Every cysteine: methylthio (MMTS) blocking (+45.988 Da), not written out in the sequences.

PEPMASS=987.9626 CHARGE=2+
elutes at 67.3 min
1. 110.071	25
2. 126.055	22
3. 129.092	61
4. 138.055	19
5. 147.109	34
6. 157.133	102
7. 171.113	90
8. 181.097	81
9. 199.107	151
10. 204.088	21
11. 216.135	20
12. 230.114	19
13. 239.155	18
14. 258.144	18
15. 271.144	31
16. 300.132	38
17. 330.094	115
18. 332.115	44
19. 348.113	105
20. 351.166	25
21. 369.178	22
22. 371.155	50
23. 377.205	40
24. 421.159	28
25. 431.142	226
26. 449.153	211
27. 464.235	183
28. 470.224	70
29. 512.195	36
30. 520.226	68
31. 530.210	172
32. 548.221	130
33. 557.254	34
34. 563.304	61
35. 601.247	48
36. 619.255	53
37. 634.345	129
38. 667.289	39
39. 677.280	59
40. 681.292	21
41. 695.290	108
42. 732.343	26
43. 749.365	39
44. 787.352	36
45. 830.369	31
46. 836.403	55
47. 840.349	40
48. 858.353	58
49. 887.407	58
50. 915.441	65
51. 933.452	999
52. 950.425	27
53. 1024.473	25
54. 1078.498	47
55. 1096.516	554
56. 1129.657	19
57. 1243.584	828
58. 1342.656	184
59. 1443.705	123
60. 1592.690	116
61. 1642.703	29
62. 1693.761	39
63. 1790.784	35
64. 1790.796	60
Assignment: AIPTCTVFYPSDAVSTEK 0.99
Modified residues: only the fixed ones
Elemental formula: C87H135N19O29S2
Precursor error: -0.4 ppm
Explained intensity: 73%
Backbone bonds with an ion: 14 of 17
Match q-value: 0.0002
Stretches of unproven order: A1-I2, T16-K18
Explained peaks: [(157.13, "a2"), (171.11, "internal-AV"), (181.10, "internal-PT-H2O"), (199.11, "internal-PT"), (258.14, "y2-H2O"), (371.16, "internal-PSDA"), (377.21, "y3"), (449.15, "internal-PTCT"), (464.24, "y4"), (470.22, "internal-PSDAV"), (548.22, "internal-PTCTV"), (557.25, "internal-PSDAVS"), (563.30, "y5"), (634.35, "y6"), (695.29, "internal-PTCTVF"), (732.34, "b7"), (749.37, "y7"), (836.40, "y8"), (915.44, "y9-H2O"), (933.45, "y9"), (1024.47, "b9-H2O"), (1078.50, "y10-H2O"), (1096.52, "y10"), (1243.58, "y11"), (1342.66, "y12"), (1443.71, "y13"), (1592.69, "y14"), (1693.76, "y15"), (1790.80, "y16")]

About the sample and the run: In terms of species, the sample is from Acipenser baerii. Digestion was done with trypsin. Run on Orbitrap Exploris 480.